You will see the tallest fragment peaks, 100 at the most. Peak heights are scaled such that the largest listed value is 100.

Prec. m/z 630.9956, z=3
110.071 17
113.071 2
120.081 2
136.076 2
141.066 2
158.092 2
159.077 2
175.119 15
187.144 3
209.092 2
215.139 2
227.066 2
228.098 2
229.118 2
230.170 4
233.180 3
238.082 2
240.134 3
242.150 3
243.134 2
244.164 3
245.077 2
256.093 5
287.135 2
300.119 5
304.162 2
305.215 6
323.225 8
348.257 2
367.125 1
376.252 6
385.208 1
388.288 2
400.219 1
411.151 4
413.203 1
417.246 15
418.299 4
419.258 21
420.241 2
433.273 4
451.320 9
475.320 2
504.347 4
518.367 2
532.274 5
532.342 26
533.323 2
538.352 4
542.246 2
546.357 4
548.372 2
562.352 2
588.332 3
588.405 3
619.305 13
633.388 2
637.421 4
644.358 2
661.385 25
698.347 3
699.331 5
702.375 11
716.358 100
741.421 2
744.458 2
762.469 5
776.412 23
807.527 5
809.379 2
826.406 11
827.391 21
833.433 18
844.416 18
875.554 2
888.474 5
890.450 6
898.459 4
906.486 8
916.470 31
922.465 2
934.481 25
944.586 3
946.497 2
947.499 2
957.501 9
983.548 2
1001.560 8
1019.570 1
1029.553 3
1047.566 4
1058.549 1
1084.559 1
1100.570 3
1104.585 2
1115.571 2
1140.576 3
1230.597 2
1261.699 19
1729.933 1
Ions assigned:
175.119,y_1
304.162,y_2
417.246,y_3
532.274,y_4
619.305,y_5
716.358,y_6
844.416,y_7
957.501,y_8
1058.549,y_9
1115.571,y_10
1230.597,y_11
419.258,b_1
532.342,b_2
661.385,b_3
776.412,b_4
833.433,b_5
934.481,b_6
1047.566,b_7
158.092,y_1-NH3
287.135,y_2-NH3
400.219,y_3-NH3
698.347,y_6-H2O
699.331,y_6-NH3
826.406,y_7-H2O
827.391,y_7-NH3
644.358,b_3-NH3
916.470,b_6-H2O
1029.553,b_7-H2O
504.347,a_2
633.388,a_3
906.486,a_6
1019.570,a_7
141.066,GT-H2O internal
159.077,GT internal
187.144,TL-CO internal
215.139,TL internal
227.066,EN[Deamidated]-H2O internal
229.118,DL internal
242.150,LQ internal
243.134,LE internal
245.077,EN[Deamidated] internal
300.119,PSD internal
413.203,PSDL internal
542.246,PSDLE internal
305.215,cleaved tag
Possible sequences:
- [TMTpro]-NLEN[Deamidated]GTLQPSDLER | 0.99
Mods: a TMTpro tag on the N-terminus and deamidation on N4
Calculated mass: 1889.9655 Da
Mass error: -0.3 ppm
Explained intensity: 68%
Cleavages seen: 13 of 13
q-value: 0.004
Organism: Rattus norvegicus
Neutral mass: 1889.965 Da

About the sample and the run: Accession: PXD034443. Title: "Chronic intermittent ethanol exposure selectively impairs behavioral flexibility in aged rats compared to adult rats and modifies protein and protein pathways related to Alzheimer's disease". organism=Rattus norvegicus. Recorded for this sample: material: hippocampus; time: aged (70 weeks old at start); tmt mix: ethanol gavage and water gavage rats; fraction: 9. Digestion enzyme: trypsin. Tandem mass spectra were obtained on Q Exactive HF.